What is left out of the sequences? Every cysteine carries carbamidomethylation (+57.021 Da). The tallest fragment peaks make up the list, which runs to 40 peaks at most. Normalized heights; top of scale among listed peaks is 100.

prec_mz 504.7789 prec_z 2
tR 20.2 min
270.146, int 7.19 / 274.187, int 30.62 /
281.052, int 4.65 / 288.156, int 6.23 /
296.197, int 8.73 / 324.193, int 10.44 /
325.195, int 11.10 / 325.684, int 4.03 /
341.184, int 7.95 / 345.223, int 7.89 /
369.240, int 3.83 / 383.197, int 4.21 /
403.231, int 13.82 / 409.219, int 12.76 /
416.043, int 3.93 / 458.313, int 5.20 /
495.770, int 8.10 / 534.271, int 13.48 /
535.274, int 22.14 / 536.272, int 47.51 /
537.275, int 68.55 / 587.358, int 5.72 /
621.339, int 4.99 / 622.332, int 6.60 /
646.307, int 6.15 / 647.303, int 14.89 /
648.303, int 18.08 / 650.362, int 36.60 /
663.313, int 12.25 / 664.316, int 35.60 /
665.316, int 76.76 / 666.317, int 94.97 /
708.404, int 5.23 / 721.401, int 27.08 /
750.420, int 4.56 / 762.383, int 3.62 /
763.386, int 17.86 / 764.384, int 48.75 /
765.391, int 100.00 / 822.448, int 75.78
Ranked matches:
1. SVTALQSFR (prob. 99%)
Precursor mass error: +3.2 ppm
Share of listed intensity explained: 28%
Cleavages seen: 5 of 8
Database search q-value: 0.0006
Neutral mass: 1007.543 Da
Order not fixed by the main ion series: S1-V2, S7-R9
Labelled peaks:
  822.448 y7
  537.275 y4
  650.362 y5
  721.401 y6
  409.219 y3
  495.770 precursor-H2O++
  341.184 b4-H2O
  270.146 b3-H2O
  288.156 b3
  325.684 y5++

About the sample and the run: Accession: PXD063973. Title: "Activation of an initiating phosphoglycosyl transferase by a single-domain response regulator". Biological source: Myxococcus xanthus DK 1622. Conditions of this sample: strain: DK1622 background; material: cells. The protein sample was treated with trypsin for digestion. Fragmentation by HCD; spectra measured on Orbitrap Exploris 480.